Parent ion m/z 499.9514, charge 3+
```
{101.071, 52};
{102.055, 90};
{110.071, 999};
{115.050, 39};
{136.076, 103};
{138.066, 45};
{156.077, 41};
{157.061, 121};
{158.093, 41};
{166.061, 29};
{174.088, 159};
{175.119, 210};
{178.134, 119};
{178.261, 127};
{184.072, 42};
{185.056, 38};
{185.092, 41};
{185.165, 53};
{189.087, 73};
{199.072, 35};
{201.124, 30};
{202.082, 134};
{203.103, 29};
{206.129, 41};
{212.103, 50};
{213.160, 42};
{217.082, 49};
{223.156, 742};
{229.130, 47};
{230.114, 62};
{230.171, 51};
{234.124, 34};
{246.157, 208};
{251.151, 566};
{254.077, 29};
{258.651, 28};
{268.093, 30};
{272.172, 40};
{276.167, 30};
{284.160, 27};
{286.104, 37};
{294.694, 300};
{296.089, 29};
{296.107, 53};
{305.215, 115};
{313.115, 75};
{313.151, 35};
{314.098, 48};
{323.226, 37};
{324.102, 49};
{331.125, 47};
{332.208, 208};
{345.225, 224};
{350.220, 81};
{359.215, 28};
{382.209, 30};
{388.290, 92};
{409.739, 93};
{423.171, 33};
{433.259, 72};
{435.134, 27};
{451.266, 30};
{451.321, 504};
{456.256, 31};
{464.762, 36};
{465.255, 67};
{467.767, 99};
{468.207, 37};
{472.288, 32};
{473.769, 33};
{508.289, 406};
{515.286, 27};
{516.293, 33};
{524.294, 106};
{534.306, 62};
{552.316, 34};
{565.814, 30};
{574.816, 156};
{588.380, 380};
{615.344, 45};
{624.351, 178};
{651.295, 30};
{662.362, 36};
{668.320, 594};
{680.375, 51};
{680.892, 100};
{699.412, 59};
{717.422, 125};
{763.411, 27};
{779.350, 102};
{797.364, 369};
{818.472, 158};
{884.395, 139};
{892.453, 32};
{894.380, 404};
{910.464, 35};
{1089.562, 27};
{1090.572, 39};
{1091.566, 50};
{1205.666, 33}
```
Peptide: HLVTTQTEHK[TMTpro] (99%)
Mods: a TMTpro tag on K10
Monoisotopic mass: 1496.8272 Da
Explained intensity: 54%
Bonds covered: 9 of 9
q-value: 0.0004
From protein: Cysteine desulfurase (Nfs1, Q9Z1J3)
Protein's organism: Mus musculus
Stretches of unproven order: none
Ion assignments: 101.07: Imm-Q | 102.06: Imm-E | 110.07: Imm-H | 185.09: int(TT-H2O) | 185.17: int(LV-CO) | 201.12: int(VT) | 203.10: int(TT) | 212.10: int(TQ-H2O) | 213.16: int(LV) | 223.16: a2 | 230.11: int(TQ) | 251.15: b2 | 294.69: y2++ | 305.22: intact tag | 332.21: b3-H2O | 350.22: b3 | 359.22: y3++ | 382.21: b7-H2O++ | 409.74: y4++ | 433.26: b4-H2O | 451.27: b4 | 451.32: y1 | 464.76: y5-H2O++ | 465.26: y5-NH3++ | 473.77: y5++ | 515.29: y6-H2O++ | 524.29: y6++ | 534.31: b5-H2O | 552.32: b5 | 565.81: y7-H2O++ | 574.82: y7++ | 588.38: y2 | 615.34: y8-H2O++ | 624.35: y8++ | 662.36: b6-H2O | 680.38: b6 | 680.89: y9++ | 699.41: y3-H2O | 717.42: y3 | 763.41: b7-H2O | 818.47: y4 | 892.45: b8-H2O | 910.46: b8

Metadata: Sampled organism(s): Mus musculus. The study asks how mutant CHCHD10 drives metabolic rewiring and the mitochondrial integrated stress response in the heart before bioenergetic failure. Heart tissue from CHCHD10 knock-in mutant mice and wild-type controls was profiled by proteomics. Recorded for this sample: material: heart. The proteins had been digested by trypsin. Fragmentation: HCD; instrument: Orbitrap Fusion Lumos.